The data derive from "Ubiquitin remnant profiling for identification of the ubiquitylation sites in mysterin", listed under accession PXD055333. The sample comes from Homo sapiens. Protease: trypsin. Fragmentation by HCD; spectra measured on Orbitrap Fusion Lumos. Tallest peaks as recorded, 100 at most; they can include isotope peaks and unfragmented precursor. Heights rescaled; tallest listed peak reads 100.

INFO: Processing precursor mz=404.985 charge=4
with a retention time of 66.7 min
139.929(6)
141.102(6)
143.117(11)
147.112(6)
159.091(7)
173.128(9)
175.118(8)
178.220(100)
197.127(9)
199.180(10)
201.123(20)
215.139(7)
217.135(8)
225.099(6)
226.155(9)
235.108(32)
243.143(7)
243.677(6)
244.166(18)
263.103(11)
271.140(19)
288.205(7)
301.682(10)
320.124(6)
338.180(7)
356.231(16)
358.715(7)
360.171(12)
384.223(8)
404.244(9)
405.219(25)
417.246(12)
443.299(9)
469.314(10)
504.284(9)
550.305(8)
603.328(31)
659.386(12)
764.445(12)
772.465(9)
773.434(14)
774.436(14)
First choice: LK[GG]LIDFGLC[Carbamidomethyl]AKPK
Confidence: firm, 99%
PTMs: a diglycine remnant of ubiquitin on K2 and carbamidomethylation on C9
Monoisotopic mass: 1615.9120 Da
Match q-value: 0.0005
From protein: Maternal embryonic leucine zipper kinase (MELK, Q14680)
Precursor neutral mass: 1615.911 Da
Assigned peaks:
* 147.112 = y1 +K
* 244.166 = y2 +P
* 443.299 = y4 +AK
* 603.328 = y5 +C[Carbamidomethyl]
* 358.715 = y6 2+ +L
* 773.434 = y7 +G
* 356.231 = b2 +LK[GG]
* 469.314 = b3 +L
* 226.155 = b3-H2O 2+
* 320.124 = int(DFG)
* 360.171 = int(C[Carbamidomethyl]AK)
* 774.436 = y7 isotope